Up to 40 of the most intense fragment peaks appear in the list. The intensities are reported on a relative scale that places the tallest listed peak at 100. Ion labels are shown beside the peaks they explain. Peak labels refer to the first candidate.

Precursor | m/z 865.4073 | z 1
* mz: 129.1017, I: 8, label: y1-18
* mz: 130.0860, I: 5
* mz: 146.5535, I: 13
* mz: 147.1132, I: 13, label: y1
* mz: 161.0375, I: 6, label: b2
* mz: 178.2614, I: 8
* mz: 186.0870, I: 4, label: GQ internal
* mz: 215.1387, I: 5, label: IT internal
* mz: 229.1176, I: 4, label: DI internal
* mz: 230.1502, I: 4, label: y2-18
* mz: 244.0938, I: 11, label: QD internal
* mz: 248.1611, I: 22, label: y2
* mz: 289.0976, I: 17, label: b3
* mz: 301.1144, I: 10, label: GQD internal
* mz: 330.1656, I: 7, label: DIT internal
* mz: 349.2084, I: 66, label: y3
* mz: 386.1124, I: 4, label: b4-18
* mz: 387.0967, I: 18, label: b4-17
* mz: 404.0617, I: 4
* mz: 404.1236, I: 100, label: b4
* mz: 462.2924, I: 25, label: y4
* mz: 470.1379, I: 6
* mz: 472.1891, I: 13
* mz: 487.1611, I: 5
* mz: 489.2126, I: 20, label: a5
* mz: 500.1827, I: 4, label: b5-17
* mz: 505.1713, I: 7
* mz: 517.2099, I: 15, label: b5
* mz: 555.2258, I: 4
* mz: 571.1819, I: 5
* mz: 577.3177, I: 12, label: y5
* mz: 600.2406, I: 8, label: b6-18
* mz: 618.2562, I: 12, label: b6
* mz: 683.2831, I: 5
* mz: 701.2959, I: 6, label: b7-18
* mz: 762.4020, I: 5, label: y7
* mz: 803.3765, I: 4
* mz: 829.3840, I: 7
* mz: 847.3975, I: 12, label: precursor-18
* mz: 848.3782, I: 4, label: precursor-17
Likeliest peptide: CGQDITTK, high, 99%
Chemical formula: C34H60N10O14S
Theoretical neutral mass: 864.4011 Da
Share of listed intensity explained: 83%
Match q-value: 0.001
Protein match: Serine/threonine-protein phosphatase 2A 65 kDa regulatory subunit A alpha isoform (PPP2R1A, P30153)
Location: 512-519
Measured neutral mass: 864.400 Da
Order taken from the database: none

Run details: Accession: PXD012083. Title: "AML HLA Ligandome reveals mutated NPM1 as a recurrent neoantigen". Organism(s): Homo sapiens. Conditions of this sample: clinical group: acute myeloid leukemia; extract: HLA-bound peptides (immunoprecipitation). The peptides were measured without protease digestion. How were the ions fragmented? By HCD.